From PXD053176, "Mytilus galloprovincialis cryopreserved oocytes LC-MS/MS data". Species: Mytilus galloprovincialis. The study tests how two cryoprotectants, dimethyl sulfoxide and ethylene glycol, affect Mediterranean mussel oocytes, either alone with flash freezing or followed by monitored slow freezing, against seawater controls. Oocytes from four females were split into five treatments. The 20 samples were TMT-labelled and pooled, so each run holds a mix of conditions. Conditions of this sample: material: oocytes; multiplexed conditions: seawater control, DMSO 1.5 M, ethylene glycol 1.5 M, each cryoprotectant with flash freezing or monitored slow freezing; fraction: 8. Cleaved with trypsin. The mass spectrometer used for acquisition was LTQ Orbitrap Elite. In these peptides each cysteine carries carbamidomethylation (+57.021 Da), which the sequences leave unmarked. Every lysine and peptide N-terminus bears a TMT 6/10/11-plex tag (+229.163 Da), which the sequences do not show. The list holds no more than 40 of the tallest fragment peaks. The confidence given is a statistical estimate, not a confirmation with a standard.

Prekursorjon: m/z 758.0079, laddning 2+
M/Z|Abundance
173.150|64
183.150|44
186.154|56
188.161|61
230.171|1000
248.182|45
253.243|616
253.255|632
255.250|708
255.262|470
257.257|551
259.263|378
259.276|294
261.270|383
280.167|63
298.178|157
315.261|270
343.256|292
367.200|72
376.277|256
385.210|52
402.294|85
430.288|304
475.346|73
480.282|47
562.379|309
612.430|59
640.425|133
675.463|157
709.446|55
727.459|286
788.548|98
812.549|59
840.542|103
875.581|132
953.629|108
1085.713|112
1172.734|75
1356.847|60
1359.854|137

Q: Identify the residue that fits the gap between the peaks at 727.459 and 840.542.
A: Gap of 113.083 observed, consistent with residue mass 113.084 for leucine or isoleucine (L/I).

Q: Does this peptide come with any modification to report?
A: No, there is none to report.

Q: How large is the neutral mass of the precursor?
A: By the relation M = (m/z − 1.00728) × 2, M is 1514.001 Da.

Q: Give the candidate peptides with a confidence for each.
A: LSPLSILSVK (secure, 99%)

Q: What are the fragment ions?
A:
mz,ion
230.171,whole tag
280.167,internal SPL-H2O
298.178,internal SPL
315.261,a1
343.256,b1
376.277,y1
385.210,internal SPLS
402.294,a2
430.288,b2
475.346,y2
562.379,y3
612.430,a4
640.425,b4
675.463,y4
709.446,b5-H2O
727.459,b5
788.548,y5
812.549,a6
840.542,b6
875.581,y6
953.629,b7
1085.713,y8

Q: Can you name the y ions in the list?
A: y1, y2, y3, y4, y5, y6 and y8.

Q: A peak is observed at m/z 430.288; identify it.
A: m/z 430.288 is b2: the first 2 residues (LS), charge 1+.